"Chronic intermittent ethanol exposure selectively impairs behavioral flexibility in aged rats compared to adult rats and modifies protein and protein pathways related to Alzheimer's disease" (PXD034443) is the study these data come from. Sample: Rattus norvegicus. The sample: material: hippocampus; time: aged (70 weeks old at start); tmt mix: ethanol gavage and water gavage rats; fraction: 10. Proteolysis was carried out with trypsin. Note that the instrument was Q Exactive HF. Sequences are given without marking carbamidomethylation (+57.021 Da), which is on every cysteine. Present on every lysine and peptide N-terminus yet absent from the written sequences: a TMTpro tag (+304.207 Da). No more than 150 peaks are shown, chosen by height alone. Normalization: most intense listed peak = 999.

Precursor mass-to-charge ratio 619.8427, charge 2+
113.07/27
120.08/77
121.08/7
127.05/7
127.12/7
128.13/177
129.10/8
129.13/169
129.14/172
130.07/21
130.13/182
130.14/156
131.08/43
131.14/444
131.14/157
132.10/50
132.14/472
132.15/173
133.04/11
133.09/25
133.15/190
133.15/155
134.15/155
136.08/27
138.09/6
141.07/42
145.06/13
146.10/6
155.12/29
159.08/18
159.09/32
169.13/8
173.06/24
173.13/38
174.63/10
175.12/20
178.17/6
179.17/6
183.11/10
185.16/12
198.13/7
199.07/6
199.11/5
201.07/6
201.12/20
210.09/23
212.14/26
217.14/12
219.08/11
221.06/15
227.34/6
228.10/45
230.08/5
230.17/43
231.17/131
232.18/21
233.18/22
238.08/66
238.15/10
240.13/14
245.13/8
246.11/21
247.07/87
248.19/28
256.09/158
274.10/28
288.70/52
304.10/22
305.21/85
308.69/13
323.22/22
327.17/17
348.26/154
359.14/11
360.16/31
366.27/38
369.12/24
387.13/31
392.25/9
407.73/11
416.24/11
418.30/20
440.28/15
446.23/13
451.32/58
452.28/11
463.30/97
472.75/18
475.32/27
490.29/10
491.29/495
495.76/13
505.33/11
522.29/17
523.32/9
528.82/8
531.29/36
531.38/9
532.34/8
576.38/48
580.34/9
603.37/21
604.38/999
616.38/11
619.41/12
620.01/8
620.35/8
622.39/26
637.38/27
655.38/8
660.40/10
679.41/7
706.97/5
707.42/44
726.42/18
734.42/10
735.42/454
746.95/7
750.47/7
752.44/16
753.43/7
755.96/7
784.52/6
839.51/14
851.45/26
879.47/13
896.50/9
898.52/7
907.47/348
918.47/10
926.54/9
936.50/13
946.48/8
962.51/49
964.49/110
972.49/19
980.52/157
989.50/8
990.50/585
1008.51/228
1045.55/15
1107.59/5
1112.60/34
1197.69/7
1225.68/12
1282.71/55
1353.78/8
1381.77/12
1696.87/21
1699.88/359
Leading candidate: WLMDGTVL (90%)
Modifications: only the fixed ones; Calculated mass: 1237.6701 Da; Explained intensity: 74%; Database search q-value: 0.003; Protein match: Transgelin-3 (Tagln3, P37805); Residues: 55-62; Specificity: one end was not made by the enzyme; Stretches of unproven order: D4-G5
Labelled peaks:
127.12  reporter ion
128.13  reporter ion
129.13  reporter ion
129.14  reporter ion
130.13  reporter ion
130.14  reporter ion
131.08  internal GT-CO
131.14  reporter ion
131.14  reporter ion
132.14  reporter ion
132.15  reporter ion
133.15  reporter ion
133.15  reporter ion
134.15  reporter ion
141.07  internal GT-H2O
145.06  internal DG-CO
159.08  internal GT
159.09  Imm-W
173.06  internal DG
173.13  internal TV-CO
183.11  internal TV-H2O
201.12  internal TV
217.14  internal LM-CO
219.08  internal MD-CO
231.17  y(2)
245.13  internal LM
247.07  internal MD
256.09  internal DGT-H2O
274.10  internal DGT
304.10  internal MDG
305.21  tag ion
360.16  internal LMD
463.30  a(1)
491.29  b(1)
576.38  a(2)
604.38  b(2)
707.42  a(3)
735.42  b(3)
879.47  a(5)
907.47  b(5)
980.52  a(6)
990.50  b(6)-H2O
1008.51  b(6)
1107.59  b(7)